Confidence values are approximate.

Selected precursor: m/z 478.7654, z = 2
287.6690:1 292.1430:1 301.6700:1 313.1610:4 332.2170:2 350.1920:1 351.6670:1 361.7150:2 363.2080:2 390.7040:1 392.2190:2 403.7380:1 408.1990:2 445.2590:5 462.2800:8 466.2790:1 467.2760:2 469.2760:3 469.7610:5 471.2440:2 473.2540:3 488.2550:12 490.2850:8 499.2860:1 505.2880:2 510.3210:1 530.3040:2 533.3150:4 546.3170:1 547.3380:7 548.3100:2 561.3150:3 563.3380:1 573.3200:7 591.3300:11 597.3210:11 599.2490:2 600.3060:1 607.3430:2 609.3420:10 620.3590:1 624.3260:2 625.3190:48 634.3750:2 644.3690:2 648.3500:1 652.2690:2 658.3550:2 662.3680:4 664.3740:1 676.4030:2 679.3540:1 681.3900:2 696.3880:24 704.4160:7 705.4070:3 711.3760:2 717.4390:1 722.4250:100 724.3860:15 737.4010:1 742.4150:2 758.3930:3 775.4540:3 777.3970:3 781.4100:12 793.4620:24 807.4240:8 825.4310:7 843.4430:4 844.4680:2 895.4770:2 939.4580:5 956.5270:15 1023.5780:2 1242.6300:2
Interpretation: YAPRHVTL
Est. probability: 0.99
PTMs: none | Elemental formula: C44H69N13O11 | Calculated monoisotopic mass: 955.5240 Da | Explained intensity: 68% | Protein's organism: Homo sapiens | Precursor neutral mass: 955.516 Da
Fragment annotation: 313.1610 is b5++, 332.2170 is y3, 361.7150 is y6++, 469.2760 is y4, 469.7610 is precursor-H2O++, 488.2550 is b4, 490.2850 is internal PRHV, 591.3300 is internal PRHVT, 597.3210 is a5, 625.3190 is b5, 696.3880 is a6, 704.4160 is y6-H2O, 705.4070 is y6-NH3, 722.4250 is y6, 724.3860 is b6, 775.4540 is y7-H2O, 793.4620 is y7, 807.4240 is b7-H2O, 825.4310 is b7, 956.5270 is precursor

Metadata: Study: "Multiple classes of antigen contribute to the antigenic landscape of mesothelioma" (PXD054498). The sample is from Homo sapiens. Sample conditions: material: pleural effusion cells; clinical group: epithelioid malignant pleural mesothelioma; extract: HLA class I peptides (W6/32 immunoprecipitation). The peptides were measured without protease digestion. Recorded on Bruker Daltonics timsTOF series.